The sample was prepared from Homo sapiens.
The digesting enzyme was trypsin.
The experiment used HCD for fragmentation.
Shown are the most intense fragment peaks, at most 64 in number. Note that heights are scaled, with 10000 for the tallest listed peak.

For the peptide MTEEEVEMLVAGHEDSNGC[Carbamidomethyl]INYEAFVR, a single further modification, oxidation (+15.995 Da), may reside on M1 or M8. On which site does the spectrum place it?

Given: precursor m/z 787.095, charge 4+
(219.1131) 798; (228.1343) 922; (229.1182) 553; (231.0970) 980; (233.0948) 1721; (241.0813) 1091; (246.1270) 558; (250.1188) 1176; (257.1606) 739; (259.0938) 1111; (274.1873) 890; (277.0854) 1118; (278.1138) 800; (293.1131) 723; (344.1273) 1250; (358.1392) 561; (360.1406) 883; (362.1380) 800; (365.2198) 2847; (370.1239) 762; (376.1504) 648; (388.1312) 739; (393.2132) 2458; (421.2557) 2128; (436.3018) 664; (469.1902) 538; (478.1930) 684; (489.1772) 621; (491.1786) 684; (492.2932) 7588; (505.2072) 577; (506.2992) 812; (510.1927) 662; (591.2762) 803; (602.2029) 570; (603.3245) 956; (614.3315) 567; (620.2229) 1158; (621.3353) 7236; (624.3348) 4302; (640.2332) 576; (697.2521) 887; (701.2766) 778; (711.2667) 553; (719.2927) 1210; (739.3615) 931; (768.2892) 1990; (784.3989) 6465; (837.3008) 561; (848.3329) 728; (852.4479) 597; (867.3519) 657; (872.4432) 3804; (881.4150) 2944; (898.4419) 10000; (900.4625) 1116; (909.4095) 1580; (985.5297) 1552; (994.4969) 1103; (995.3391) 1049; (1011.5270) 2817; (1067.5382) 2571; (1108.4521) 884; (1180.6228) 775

The ion evidence from b2 at 233.0948, b5 at 620.2229 and b6 at 719.2927 matches a modified M8 and not a modification on M1. Assigned site M8: MTEEEVEM[Oxidation]LVAGHEDSNGC[Carbamidomethyl]INYEAFVR.

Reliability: near certain
Peak assignments: 274.19 is y2; 421.26 is y3; 492.29 is y4; 621.34 is y5; 784.40 is y6; 898.44 is y7; 1011.53 is y8; 233.09 is b2; 362.14 is b3; 491.18 is b4; 620.22 is b5; 719.29 is b6; 848.33 is b7; 1108.45 is b9; 257.16 is y2-NH3; 603.32 is y5-H2O; 881.42 is y7-NH3; 994.50 is y8-NH3; 344.13 is b3-H2O; 701.28 is b6-H2O; 219.11 is int. AF; 228.13 is int. IN; 229.12 is int. EV; 231.10 is int. TE; 241.08 is int. EE-H2O; 250.12 is int. NY-CO; 259.09 is int. EE; 277.09 is int. EM[Oxidation]; 278.11 is int. NY; 293.11 is int. YE; 360.14 is int. TEE; 376.15 is int. VEM[Oxidation]; 478.19 is int. NYEA